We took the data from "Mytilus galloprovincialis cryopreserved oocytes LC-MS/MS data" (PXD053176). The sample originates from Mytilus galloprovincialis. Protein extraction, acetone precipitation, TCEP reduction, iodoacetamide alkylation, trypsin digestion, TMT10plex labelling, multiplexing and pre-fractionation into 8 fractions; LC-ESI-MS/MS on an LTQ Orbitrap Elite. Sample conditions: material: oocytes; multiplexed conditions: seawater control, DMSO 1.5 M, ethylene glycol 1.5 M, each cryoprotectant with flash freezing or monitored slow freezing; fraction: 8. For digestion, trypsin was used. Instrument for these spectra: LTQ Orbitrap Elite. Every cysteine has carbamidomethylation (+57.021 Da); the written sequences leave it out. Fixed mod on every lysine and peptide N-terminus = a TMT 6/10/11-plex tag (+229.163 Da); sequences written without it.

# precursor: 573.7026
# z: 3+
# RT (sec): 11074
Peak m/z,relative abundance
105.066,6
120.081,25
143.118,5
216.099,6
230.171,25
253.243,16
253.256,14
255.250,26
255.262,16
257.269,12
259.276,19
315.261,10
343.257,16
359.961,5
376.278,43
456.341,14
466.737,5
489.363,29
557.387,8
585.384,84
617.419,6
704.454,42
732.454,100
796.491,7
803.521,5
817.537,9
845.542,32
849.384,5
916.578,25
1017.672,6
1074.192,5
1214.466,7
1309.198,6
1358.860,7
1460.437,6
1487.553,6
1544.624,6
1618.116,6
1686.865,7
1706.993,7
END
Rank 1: ILEFIAVSQLK (prob. 0.99)
Modifications: only the fixed ones
Elemental formula: C76[13C]8H141N15[15N]2O20
Theoretical neutral mass: 1718.0748 Da
Precursor mass error: +6.5 ppm
Source protein: endopeptidase La (MGAL_10B003575, A0A8B6GU80)
Position in protein: 52-62
Observed mass: 1718.086 Da
Interpreted peaks:
376.278	y1
489.363	y2
617.419	y3
704.454	y4
803.521	y5
343.257	b1
456.341	b2
585.384	b3
732.454	b4
845.542	b5
916.578	b6
315.261	a1
557.387	a3
216.099	internal-SQ
120.081	Imm-F
230.171	cleaved tag